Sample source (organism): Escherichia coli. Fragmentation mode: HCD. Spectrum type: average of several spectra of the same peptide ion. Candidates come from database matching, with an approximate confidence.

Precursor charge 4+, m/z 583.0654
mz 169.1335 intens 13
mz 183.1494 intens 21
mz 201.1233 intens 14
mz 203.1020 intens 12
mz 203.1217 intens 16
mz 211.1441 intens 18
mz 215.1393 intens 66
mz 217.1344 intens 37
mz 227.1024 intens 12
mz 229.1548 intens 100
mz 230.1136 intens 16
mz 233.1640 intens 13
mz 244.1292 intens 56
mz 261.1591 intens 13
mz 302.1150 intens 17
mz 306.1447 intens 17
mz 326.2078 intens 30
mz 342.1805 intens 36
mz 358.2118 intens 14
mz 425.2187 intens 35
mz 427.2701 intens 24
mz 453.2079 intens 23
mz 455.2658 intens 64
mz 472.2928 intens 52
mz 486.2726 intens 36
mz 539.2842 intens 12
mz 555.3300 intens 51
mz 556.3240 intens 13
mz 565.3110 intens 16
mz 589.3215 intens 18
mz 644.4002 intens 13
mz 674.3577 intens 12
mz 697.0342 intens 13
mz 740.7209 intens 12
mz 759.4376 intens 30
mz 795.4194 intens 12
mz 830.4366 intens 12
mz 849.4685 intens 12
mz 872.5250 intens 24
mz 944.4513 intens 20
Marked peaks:
830.44	y14++
759.44	y6-NH3+
539.28	b6-H2O+
Proposed peptide: GLTEGVLAEIEQALEHHELIK
Estimated confidence: weak, 60%